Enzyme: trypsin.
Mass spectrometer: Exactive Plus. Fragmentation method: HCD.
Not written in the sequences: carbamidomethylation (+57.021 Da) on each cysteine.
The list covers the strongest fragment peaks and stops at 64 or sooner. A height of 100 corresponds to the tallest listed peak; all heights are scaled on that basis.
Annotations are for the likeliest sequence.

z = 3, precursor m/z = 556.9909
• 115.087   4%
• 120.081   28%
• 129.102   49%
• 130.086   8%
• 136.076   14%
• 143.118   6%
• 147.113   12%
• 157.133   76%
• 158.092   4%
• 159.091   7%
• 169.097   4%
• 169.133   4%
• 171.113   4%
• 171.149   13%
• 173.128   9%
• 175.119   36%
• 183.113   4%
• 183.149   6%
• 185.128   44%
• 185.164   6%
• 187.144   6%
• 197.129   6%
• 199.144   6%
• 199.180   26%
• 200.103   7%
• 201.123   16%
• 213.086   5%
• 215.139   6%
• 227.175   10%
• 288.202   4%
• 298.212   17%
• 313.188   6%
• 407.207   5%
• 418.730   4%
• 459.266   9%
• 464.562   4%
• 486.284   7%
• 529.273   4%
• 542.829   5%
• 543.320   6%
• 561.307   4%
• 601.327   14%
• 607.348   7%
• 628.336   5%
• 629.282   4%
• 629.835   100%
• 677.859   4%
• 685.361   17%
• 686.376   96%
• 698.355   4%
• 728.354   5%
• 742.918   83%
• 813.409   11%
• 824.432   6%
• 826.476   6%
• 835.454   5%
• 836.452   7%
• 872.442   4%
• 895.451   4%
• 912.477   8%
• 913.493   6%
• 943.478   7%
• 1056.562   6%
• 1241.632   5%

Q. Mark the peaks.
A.
120.08 imm F
143.12 internal-IG-CO
157.13 a(2)+
158.09 y(1)-NH3+
171.11 internal-IG
175.12 y(1)+
185.13 b(2)+
199.18 internal-II-CO
227.18 internal-II
298.21 b(3)+
459.27 y(4)+
601.33 y(10)++
629.84 y(11)++
677.86 y(12)-NH3++
685.36 y(6)+
686.38 y(12)++
742.92 y(13)++
824.43 y(7)-NH3+
1241.63 y(11)-NH3+

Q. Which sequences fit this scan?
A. AIIIGFNVRPEANVR, probability 99%